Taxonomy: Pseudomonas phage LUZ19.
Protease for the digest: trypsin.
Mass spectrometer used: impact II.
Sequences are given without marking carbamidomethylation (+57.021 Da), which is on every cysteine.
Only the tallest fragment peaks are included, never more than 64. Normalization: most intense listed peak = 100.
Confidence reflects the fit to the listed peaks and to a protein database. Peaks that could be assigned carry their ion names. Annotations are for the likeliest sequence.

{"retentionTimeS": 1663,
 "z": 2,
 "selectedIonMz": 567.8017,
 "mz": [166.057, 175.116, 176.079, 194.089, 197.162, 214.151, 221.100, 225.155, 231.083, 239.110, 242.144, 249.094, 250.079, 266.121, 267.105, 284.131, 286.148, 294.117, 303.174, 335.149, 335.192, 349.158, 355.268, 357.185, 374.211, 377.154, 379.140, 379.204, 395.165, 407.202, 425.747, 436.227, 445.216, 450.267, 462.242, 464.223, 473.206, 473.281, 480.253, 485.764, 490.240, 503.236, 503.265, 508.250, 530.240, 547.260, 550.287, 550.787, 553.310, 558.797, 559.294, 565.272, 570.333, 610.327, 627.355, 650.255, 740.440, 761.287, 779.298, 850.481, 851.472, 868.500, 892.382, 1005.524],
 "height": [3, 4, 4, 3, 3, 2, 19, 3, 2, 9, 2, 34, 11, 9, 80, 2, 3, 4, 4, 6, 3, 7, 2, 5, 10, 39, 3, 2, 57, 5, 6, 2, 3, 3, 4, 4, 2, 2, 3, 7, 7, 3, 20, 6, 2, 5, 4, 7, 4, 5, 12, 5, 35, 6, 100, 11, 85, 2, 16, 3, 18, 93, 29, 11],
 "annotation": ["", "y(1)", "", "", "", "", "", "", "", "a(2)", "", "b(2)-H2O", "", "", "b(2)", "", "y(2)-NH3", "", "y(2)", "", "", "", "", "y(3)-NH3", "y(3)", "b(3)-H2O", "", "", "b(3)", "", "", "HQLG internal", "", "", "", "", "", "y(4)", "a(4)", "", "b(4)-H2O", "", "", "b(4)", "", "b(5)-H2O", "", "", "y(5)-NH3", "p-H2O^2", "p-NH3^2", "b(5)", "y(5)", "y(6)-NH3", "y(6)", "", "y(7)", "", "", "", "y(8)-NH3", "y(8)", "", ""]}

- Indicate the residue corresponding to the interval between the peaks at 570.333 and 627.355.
  The match is glycine (G): gap 57.022, residue mass 57.021.

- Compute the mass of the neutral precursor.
  1133.589 Da, i.e. (m/z − 1.00728) × 2.

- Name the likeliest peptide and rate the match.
  EHQLGPVAQR, confident

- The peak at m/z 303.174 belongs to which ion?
  m/z 303.174, ion y(2), the last 2 residues (QR), charge 1+.

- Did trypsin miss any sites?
  There are none.

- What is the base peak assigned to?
  The ion at m/z 627.355 is y(6), corresponding to the last 6 residues (GPVAQR), charge 1+.

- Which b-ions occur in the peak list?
  b2, b3, b4 and b5.